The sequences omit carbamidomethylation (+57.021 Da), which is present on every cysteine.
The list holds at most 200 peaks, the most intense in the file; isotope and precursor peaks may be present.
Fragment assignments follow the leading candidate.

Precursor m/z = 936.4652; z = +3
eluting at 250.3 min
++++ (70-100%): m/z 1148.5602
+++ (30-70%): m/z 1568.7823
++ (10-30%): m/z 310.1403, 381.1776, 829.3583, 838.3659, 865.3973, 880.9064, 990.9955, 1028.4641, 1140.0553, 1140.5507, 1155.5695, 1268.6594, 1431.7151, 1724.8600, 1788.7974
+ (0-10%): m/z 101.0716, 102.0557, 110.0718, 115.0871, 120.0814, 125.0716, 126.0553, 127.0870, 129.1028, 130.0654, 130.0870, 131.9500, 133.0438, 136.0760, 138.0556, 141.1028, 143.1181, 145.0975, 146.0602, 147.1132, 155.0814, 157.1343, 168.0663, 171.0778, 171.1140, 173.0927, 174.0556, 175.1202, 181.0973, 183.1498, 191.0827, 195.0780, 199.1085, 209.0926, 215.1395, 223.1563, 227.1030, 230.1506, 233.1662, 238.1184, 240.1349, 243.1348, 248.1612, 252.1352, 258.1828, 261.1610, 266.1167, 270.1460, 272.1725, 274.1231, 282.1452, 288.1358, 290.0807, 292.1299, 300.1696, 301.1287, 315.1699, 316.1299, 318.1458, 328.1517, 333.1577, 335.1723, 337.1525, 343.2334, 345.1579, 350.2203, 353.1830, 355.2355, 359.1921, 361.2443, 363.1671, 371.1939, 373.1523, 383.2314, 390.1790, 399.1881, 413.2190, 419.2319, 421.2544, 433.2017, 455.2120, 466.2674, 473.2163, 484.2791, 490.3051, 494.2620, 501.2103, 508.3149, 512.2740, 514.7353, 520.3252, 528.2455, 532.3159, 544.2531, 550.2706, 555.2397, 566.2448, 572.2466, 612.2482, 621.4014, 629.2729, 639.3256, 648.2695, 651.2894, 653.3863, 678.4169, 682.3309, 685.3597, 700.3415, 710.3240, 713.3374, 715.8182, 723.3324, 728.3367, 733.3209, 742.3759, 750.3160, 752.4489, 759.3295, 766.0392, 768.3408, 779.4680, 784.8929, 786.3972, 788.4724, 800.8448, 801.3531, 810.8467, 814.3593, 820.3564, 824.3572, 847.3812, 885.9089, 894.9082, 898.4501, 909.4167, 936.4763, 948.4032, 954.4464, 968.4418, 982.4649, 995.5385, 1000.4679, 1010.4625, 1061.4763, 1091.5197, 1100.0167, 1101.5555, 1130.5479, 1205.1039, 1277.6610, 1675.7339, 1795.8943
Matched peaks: 101.07 is Q immonium | 102.06 is a1 | 110.07 is H immonium | 120.08 is F immonium | 129.10 is y1-H2O | 130.09 is y1-NH3 | 133.04 is C(cam) immonium | 136.08 is Y immonium | 143.12 is int GI-CO | 145.10 is int TA-CO | 147.11 is y1 | 155.08 is int TA-H2O | 171.11 is int GI | 173.09 is int TA | 199.11 is a2 | 209.09 is b2-H2O | 215.14 is int LT | 227.10 is b2 | 230.15 is y2-H2O | 233.17 is int IF-CO | 248.16 is y2 | 252.14 is int PTA-H2O | 261.16 is int IF | 270.15 is int PTA | 274.12 is int IC | 288.14 is int PW[Dioxidation]-CO | 290.08 is int CE | 301.13 is int HY | 310.14 is b3-H2O | 316.13 is int PW[Dioxidation] | 328.15 is b3 | 343.23 is y3-H2O | 359.19 is int STGI | 361.24 is y3 | 371.19 is a4 | 373.15 is int PW[Dioxidation]G | 381.18 is b4-H2O | 383.23 is int PTAI | 399.19 is b4 | 419.23 is int TGIF | 484.28 is a5 | 490.31 is y4-H2O | 494.26 is b5-H2O | 501.21 is int PW[Dioxidation]GQ | 508.31 is y4 | 512.27 is b5 | 572.25 is int PW[Dioxidation]GQA | 621.40 is y5 | 678.42 is y6 | 779.47 is y7 | 784.89 is y13(2+) | 898.45 is y16(2+) | 991.00 is y18(2+) | 995.54 is y9 | 1091.52 is y19-NH3(2+) | 1100.02 is y19(2+) | 1140.06 is y20-NH3(2+) | 1140.55 is b11 | 1148.56 is y20(2+) | 1155.57 is y10 | 1205.10 is y21(2+) | 1268.66 is y11 | 1431.72 is y12 | 1568.78 is y13 | 1724.86 is y15 | 1795.89 is y16
ID: EPTAIPW[Dioxidation]GQAGVHYICESTGIFLTK
Posterior probability: 90%
Could also be: none
Modified residues: dioxidation on W7
Formula: C127H191N31O39S
Calculated monoisotopic mass: 2806.3636 Da
Precursor mass error: +3.6 ppm
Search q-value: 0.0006
Neutral mass: 2806.374 Da

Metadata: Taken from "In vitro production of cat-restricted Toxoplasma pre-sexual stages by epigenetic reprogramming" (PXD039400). The study covers Homo sapiens and Toxoplasma gondii RH. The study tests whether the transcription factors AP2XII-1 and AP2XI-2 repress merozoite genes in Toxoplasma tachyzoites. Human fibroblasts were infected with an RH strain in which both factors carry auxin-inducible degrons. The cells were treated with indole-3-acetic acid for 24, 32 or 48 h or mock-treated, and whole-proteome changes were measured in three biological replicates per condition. Experimental condition: strain: RH AP2XII-1 mAID / AP2XI-2 mAID; material: infected human foreskin fibroblast cells; genotype: AP2XII-1 and AP2XI-2 conditional double knockdown (auxin-inducible degron); treatment: indole-3-acetic acid (AP2 depletion); time: 48 h; medium: DMEM with 10% fetal bovine serum. Protease for the digest: trypsin. Spectrometer: Q Exactive HF.